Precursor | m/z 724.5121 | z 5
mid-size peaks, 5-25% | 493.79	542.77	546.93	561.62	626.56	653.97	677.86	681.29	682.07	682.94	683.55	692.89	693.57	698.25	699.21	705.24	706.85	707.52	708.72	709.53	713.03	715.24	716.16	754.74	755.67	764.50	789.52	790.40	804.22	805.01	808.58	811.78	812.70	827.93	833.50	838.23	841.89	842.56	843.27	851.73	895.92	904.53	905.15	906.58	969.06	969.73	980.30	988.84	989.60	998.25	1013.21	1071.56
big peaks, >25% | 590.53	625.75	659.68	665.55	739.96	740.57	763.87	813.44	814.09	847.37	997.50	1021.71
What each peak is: y10^2 (590.53) | y12^2 +NA (682.94) | y13^2 +N (739.96) | y14^2 +V (789.52) | y16^2 +DD (904.53) | y17^2 +E (969.06) | y18^2 +G (997.50) | y18^3 (665.55) | b12^2 (706.85) | b13^2 +N (763.87) | b14^2 +V (813.44) | b15^2 +G (841.89) | b16^2 +E (906.58) | b18^2 +DD (1021.71)
Top hit: SEGDFDHWFGAYNVGEDDVNNASPEEAEAYRK
Match confidence: 0.90
Modified residues: none
Precursor error: -0.1 ppm
Intensity explained: 41%
Bond coverage: 9 of 31
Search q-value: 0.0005
Observed mass: 3617.524 Da
Residues the ladder does not order: S1-Y12, N21-A22, S23-K32

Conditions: The sample was obtained from Magallana gigas. Sample details: material: gill mitochondria. The protein sample was treated with trypsin for digestion. The technique used to fragment the peptides was CID. Fragment masses are of low resolution, good to about 0.5 m/z.